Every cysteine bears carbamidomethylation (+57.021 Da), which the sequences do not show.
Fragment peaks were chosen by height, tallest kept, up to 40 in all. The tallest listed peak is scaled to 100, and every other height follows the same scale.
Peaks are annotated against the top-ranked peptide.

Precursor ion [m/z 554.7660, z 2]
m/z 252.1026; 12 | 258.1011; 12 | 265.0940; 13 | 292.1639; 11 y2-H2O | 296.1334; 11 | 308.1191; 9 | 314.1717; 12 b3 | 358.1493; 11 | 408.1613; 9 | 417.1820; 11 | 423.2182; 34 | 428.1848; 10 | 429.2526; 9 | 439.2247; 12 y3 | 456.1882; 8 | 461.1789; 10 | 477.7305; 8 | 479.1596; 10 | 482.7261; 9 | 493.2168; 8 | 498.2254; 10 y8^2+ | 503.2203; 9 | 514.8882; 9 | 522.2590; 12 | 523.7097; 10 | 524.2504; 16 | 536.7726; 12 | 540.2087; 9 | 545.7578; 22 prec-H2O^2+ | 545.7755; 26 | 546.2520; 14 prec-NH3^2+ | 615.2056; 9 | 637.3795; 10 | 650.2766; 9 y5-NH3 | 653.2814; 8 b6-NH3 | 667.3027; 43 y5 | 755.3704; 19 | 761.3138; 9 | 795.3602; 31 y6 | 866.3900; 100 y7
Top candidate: LEAQNNEYK
Confidence: confident, 99%
Modified residues: none; Formula: C47H73N13O18; Calculated monoisotopic mass: 1107.5197 Da; Precursor error: -2.0 ppm; Source protein: Autophagy-related protein 20 (ATG20, Q07528); Residues: 494-502; Taxon: Saccharomyces cerevisiae; Precursor neutral mass: 1107.517 Da; Order not fixed by the main ion series: E7-K9

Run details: Source organism: Saccharomyces cerevisiae. Experimental condition: strain: BY4741; material: isolated vacuoles; genotype: vps35 deletion; time: stationary phase. Proteolysis was carried out with trypsin. The instrument was timsTOF Pro.